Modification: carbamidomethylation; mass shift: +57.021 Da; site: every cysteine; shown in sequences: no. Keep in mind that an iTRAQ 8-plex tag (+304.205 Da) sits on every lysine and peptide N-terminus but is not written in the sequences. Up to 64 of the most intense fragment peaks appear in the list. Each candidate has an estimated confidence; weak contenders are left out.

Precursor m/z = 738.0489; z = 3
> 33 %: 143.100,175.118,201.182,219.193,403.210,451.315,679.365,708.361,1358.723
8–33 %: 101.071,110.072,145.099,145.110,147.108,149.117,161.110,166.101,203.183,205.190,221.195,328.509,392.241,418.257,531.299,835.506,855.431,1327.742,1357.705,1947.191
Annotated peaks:
175.118: y1
403.210: y3
835.506: y4
418.257: y4^2
1357.705: y8
679.365: y8^2
392.241: b1
708.361: b4
855.431: b5
101.071: imm Q
Best match: SMQGFPFYDKPMR
Estimated confidence: fairly high, 90%
Modifications: only the fixed ones
Chemical formula: C87[13C]14H154N24[15N]2O25S2
Precursor mass error: -8.2 ppm
Intensity explained: 38%
Bonds covered: 6 of 12
Precursor neutral mass: 2211.125 Da

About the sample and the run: Digest: trypsin. What were the spectra measured on? Q Exactive.